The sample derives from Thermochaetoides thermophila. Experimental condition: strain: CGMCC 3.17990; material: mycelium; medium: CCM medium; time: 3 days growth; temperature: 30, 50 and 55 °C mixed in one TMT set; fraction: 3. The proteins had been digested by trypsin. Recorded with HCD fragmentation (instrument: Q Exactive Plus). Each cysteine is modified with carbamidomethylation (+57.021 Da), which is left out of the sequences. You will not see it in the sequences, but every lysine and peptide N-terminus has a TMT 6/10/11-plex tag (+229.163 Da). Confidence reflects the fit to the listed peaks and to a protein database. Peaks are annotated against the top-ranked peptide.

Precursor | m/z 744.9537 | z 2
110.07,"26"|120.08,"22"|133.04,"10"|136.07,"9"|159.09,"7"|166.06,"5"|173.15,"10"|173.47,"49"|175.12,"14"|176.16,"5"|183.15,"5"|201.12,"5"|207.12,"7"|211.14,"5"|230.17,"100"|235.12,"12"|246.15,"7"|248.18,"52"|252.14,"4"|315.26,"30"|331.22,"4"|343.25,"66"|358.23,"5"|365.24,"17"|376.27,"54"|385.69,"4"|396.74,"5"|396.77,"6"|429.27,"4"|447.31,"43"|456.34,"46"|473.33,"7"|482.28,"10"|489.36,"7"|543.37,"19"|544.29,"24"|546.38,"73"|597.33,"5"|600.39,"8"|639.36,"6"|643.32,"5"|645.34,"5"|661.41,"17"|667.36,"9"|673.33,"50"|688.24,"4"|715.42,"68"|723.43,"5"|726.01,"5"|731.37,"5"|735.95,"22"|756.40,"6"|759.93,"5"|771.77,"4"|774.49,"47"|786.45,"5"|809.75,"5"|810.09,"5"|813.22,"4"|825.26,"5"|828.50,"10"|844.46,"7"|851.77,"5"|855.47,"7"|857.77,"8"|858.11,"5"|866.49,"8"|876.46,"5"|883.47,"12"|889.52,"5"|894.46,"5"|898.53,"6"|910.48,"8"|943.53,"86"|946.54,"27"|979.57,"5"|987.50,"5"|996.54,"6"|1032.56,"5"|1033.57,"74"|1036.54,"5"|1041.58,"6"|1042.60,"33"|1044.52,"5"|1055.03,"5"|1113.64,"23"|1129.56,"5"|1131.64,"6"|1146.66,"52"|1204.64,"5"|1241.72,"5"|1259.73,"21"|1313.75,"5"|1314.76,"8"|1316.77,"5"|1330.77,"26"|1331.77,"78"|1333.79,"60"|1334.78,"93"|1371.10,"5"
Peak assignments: y1 = 376.27 | y2 = 447.31 | y3 = 546.38 | y4 = 661.41 | y5 = 774.49 | y6 = 889.52 | y7 = 946.54 | y8 = 1033.57 | y9 = 1146.66 | b1 = 343.25 | b2 = 456.34 | b3 = 543.37 | b4 = 600.39 | b5 = 715.42 | b6 = 828.50 | b7 = 943.53 | b8 = 1042.60 | b9 = 1113.64 | a1 = 315.26 | parent-H2O 2+ = 735.95 | internal LS = 201.12 | intact tag = 230.17
Peptide: LLSGDLDVAK
Conf.: 99%
Elemental formula: C61[13C]8H119N13[15N]2O20; Bonds covered: 9 of 9; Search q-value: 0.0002; Order not fixed by the main ion series: none